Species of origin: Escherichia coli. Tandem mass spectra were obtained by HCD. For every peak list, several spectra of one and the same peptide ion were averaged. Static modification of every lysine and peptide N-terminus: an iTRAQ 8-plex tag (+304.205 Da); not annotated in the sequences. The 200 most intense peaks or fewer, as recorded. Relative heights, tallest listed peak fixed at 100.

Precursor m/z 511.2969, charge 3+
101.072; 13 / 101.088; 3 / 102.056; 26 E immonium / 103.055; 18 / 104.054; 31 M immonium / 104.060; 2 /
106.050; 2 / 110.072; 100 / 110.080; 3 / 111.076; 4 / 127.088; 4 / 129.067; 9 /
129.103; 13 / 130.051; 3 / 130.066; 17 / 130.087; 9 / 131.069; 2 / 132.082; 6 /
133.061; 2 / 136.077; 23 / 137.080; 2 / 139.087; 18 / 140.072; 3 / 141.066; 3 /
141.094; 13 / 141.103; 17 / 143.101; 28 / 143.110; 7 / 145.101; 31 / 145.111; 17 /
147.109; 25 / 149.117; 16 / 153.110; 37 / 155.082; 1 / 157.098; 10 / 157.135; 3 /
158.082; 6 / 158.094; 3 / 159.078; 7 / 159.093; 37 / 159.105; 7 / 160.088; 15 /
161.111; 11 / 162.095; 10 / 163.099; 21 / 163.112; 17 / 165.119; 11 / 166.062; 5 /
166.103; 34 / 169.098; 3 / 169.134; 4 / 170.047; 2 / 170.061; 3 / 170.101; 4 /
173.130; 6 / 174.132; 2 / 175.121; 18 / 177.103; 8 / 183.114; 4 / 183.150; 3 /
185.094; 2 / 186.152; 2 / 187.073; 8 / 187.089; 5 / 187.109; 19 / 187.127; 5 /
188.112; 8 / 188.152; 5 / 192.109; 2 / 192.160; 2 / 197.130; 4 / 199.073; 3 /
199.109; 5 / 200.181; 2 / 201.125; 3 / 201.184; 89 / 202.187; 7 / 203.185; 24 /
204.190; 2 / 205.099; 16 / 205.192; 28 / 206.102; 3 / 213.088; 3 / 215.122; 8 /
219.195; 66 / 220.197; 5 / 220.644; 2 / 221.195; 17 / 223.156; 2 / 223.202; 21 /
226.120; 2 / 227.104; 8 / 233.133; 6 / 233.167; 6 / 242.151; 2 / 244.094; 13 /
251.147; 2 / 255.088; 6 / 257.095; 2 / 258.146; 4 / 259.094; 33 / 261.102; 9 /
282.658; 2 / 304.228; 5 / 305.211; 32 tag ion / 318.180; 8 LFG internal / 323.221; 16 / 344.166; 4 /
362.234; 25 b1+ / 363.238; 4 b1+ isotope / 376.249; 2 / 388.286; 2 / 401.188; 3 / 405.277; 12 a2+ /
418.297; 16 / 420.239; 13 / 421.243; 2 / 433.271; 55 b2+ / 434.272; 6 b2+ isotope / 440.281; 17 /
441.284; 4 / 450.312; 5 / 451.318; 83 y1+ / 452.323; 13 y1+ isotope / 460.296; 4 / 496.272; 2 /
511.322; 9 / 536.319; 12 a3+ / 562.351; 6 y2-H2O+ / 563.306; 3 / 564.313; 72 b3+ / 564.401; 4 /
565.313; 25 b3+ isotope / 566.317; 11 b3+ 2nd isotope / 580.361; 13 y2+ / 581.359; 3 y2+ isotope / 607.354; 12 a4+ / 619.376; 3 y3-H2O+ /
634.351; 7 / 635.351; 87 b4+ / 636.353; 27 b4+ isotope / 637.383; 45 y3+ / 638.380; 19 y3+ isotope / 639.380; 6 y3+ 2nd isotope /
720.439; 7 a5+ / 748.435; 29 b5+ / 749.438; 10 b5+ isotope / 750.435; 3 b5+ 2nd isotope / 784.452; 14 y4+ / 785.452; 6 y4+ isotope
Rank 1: GAMALFGEK (high)
Modified residues: only the fixed ones
Formula: C55[13C]14H114N16[15N]2O18S
Calculated monoisotopic mass: 1530.8690 Da
Protein match: Alanine--tRNA ligase (alaS, P00957)
Residues whose order the peaks leave open: none